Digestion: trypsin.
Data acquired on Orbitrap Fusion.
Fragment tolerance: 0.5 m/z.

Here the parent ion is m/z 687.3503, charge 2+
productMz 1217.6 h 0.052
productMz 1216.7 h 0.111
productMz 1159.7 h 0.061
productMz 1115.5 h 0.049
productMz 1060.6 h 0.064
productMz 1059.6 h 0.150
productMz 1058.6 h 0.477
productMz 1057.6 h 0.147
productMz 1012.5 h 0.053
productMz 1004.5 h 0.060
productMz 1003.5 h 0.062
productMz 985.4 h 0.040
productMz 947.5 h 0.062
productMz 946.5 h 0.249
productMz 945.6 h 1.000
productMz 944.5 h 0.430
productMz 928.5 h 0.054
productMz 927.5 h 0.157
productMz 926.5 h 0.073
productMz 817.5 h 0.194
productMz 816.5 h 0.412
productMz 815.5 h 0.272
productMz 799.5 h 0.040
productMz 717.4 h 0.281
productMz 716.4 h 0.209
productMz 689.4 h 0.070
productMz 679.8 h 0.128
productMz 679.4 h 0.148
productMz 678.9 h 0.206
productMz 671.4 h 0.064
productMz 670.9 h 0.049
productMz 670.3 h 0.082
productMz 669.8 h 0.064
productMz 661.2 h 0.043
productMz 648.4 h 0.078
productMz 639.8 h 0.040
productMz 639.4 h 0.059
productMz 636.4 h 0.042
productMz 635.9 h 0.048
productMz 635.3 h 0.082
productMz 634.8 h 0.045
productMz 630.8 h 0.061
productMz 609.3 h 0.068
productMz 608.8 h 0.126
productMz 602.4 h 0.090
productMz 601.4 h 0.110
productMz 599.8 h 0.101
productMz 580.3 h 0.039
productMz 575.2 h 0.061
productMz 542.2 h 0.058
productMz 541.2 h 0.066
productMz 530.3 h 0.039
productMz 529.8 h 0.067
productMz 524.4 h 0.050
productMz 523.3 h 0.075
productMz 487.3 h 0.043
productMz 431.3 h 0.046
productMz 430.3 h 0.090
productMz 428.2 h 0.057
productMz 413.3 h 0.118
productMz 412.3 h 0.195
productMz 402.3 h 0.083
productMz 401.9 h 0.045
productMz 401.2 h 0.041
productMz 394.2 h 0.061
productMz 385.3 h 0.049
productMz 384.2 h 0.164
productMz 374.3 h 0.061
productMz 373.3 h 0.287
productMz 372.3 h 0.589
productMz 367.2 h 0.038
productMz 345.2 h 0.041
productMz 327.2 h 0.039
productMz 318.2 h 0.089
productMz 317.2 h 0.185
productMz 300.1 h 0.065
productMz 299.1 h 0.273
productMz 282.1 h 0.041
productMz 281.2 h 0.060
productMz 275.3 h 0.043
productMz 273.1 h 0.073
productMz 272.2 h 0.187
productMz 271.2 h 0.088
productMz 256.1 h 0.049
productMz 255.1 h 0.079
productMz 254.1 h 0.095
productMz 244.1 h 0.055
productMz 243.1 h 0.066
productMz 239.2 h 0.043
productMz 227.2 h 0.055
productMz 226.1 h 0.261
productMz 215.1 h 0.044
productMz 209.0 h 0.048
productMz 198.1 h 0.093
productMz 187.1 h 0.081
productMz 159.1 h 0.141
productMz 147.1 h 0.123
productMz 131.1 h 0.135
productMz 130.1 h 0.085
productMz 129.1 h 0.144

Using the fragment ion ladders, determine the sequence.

Precursor (2+) at m/z 687.3503: neutral mass 1372.686 Da.

We read the y series from the C-terminus, starting from water plus a proton (19.018):
y1 147.1: +128.1 = K/Q
y2 275.3: +128.2 = K/Q
y3 372.3: +97.0 = P
y4 487.3: +115.0 = D
y5 601.4: +114.1 = N
y6 716.4: +115.0 = D
y7 815.5: +99.1 = V
y8 944.5: +129.0 = E
y9 1057.6: +113.1 = L/I
Mass difference, last y ion to MH+: 316.1 = a gap (could be C(+57.02) + R, in either order)

In the b series, reading runs from the N-terminus and begins at a proton (1.007):
b2 159.1: +158.1 = a gap (could be A + S, or G + T, in either order)
b4 317.2: +158.1 = a gap (could be A + S, or G + T, in either order)
b5 430.3: +113.1 = L/I

Partial sequence: <gap 158.1><gap 158.1>LEVDNDP(K/Q)(K/Q). I and L are not distinguished.

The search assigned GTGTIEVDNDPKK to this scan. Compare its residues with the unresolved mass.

158.1 Da is GT, whose residues add up to 158.069.
158.1 Da is GT, whose residues add up to 158.069.
Its calculated mass is 1372.683 Da, and the precursor gives 1372.686.

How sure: 99%
Assignments: 372.3 y3, 944.5 y8, 299.1 b4-H2O, 815.5 y7, 716.4 y6, 412.3 b5-H2O, 317.2 b4, 927.5 y8-NH3, 1057.6 y9, 129.1 y1-H2O, 159.1 b2, 131.1 a2, 147.1 y1, 601.4 y5, 198.1 b3-H2O, 430.3 b5, 402.3 a5, 926.5 y8-H2O, 541.2 b6-H2O, 928.5 y8-NH3 iso1, 487.3 y4, 275.3 y2, 985.4 b10-NH3